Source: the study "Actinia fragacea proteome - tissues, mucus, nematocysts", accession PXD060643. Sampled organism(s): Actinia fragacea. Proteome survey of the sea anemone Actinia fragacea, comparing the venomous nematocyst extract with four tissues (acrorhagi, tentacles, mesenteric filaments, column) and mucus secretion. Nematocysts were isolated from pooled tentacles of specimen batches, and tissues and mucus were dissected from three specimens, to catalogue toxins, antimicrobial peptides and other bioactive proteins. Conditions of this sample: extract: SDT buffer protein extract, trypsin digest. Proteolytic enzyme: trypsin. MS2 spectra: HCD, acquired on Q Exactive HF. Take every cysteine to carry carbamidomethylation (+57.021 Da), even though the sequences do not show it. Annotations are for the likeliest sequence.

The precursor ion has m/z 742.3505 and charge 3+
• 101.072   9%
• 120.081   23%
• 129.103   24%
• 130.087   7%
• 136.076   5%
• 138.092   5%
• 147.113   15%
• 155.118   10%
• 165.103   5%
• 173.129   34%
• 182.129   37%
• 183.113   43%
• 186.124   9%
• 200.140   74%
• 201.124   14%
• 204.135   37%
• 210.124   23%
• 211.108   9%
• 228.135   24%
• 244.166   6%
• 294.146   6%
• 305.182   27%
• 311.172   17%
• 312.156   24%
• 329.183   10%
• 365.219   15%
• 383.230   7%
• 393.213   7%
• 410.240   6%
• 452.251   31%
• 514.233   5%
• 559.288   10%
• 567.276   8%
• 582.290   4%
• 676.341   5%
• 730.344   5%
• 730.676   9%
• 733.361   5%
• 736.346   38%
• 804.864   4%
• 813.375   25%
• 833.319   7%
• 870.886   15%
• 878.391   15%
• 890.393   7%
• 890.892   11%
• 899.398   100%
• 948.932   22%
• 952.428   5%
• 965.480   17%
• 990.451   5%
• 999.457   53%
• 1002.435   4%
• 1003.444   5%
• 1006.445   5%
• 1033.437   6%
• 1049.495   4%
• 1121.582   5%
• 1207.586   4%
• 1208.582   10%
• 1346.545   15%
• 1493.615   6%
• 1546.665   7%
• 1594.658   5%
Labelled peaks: 101.07 = a1 | 120.08 = immonium F | 129.10 = y1-H2O | 130.09 = y1-NH3 | 147.11 = y1 | 173.13 = VT-CO internal | 183.11 = VT-H2O internal | 186.12 = y2-H2O | 200.14 = a2 | 201.12 = VT internal | 204.14 = y2 | 210.12 = b2-H2O | 211.11 = b2-NH3 | 228.14 = b2 | 305.18 = y3 | 311.17 = b3-H2O | 312.16 = b3-NH3 | 329.18 = b3 | 410.24 = b4-H2O | 452.25 = y4 | 514.23 = PGMID internal | 567.28 = y5 | 582.29 = b6-H2O | 676.34 = y12^2 | 733.36 = y13^2 | 736.35 = prec-H2O^3 | 804.86 = y14-NH3^2 | 813.38 = y14^2 | 870.89 = y15^2 | 878.39 = b16-H2O^2 | 890.39 = y16-H2O^2 | 890.89 = y16-NH3^2 | 899.40 = y16^2 | 948.93 = y17^2 | 952.43 = b17-NH3^2 | 965.48 = y9 | 990.45 = y18-H2O^2 | 999.46 = y18^2 | 1121.58 = y10
Peptide call: QVTVGDCNTERPGMIDFTGK
Confidence: 99%
PTMs: only the fixed ones; Theoretical neutral mass: 2224.0253 Da; Error: +2.0 ppm; Explained intensity: 80%; Backbone bonds with an ion: 14 of 19; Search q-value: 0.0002; Protein match: Acyl-CoA-binding protein-like (LOC116298362, A0A6P8I5E6); Precursor neutral mass: 2224.030 Da